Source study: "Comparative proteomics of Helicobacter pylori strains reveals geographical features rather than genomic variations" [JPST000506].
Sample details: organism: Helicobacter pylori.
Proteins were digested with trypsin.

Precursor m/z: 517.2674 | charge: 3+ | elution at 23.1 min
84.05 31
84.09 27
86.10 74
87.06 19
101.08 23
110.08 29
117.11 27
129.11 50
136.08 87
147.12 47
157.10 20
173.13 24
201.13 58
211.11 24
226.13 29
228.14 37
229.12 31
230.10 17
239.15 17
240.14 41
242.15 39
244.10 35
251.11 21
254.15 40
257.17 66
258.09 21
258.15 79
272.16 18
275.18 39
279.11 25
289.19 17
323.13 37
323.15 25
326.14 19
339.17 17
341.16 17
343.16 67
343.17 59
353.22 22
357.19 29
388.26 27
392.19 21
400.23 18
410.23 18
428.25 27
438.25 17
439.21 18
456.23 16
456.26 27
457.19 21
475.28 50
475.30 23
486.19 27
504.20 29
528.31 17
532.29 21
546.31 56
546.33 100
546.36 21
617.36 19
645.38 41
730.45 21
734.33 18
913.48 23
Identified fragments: 546.33 [y5]; 258.15 [y2-NH3]; 343.16 [b3]; 475.28 [y4]; 645.38 [y6]; 254.15 [int(ASL-H2O)]; 275.18 [y2]; 228.14 [b2]; 388.26 [y3]; 428.25 [a4]; 211.11 [b2-NH3]; 913.48 [y9-H2O]; 326.14 [b3-NH3]; 734.33 [b6]; 272.16 [int(ASL)]; 400.23 [y8-NH3++]; 439.21 [b4-NH3]; 528.31 [y5-H2O]; 456.23 [b4]
Proposed sequence: VQDLYDNGVASLQK 99%
Chemical formula: C67H108N18O24; Calculated monoisotopic mass: 1548.7784 Da; Explained intensity: 33%; Backbone bonds with an ion: 9 of 13; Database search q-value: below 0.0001; Source protein: 36 kDa antigen (HP_1488, P94851); Taxon: Helicobacter pylori; Observed mass: 1548.780 Da; Order not fixed by the main ion series: V1-Q2, Y5-D6, N7-G8, Q13-K14